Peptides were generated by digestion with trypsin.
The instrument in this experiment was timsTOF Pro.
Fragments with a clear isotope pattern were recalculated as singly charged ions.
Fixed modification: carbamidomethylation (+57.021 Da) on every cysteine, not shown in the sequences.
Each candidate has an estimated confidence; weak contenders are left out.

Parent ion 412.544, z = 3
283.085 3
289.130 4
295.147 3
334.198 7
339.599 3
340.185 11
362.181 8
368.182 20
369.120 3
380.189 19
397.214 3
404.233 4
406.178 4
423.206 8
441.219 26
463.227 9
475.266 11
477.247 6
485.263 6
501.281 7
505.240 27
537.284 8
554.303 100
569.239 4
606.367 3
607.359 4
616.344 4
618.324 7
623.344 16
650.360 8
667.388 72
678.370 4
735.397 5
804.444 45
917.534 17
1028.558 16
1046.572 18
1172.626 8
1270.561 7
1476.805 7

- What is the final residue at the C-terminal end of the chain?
  Arginine, i.e. R.

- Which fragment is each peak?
  441.219 → y3+
554.303 → y4+
667.388 → y5+
334.198 → y5++
804.444 → y6+
917.534 → y7+
1046.572 → y8+
569.239 → b4+
295.147 → y2-NH3+
423.206 → y3-H2O+
537.284 → y4-NH3+
650.360 → y5-NH3+
1028.558 → y8-H2O+
368.182 → b3-CH4SO+
505.240 → b4-CH4SO+
618.324 → b5-CH4SO+
362.181 → internal ELH-H2O
380.189 → internal ELH

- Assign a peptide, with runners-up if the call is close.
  {"[Acetyl]-M[Oxidation]ELHILEHR": "almost certain"}

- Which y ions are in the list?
  y3, y4, y5, y6, y7 and y8.

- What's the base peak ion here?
  Identity of m/z 554.303: y4+ - the last 4 residues (LEHR), charge 1+.

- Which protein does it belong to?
  Cytosolic arginine sensor for mTORC1 subunit 1 (Castor1, Q9CWQ8), residues 1 to 9; the same sequence is also encoded elsewhere (other genes: 1).